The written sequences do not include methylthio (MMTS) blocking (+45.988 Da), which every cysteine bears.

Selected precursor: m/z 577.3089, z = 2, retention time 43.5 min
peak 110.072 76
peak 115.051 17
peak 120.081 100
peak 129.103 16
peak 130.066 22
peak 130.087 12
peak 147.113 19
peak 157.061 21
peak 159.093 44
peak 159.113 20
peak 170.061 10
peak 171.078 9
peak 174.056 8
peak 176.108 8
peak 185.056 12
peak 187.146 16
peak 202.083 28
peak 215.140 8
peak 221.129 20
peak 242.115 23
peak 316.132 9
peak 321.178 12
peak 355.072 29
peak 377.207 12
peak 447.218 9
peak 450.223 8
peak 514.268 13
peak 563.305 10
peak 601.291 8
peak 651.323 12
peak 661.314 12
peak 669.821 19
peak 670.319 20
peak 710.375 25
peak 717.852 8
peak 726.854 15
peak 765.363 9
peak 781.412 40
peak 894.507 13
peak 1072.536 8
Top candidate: ASTLAFIESSK (almost certain)
Chemical formula: C51H84N12O18 | Calculated mass: 1152.6027 Da | Precursor mass error: +0.5 ppm | Bonds covered: 6 of 10 | Measured neutral mass: 1152.603 Da | Cleavage: one end was not made by the enzyme | Order not fixed by the main ion series: A1-L4
Fragment annotation: immonium F (120.081), y7 (781.412), y6 (710.375), b3-H2O (242.115), y1 (147.113), y1-H2O (129.103), y1-NH3 (130.087), y3 (321.178), y5 (563.305), y4 (450.223)

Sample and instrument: Species: Saccharomyces cerevisiae. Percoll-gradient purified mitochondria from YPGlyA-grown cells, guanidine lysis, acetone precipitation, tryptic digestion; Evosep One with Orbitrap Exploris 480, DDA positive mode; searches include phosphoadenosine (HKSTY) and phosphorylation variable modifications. The sample: material: mitochondria; method: Orbitrap Exploris 480, DDA positive mode. Protein digestion was performed with trypsin.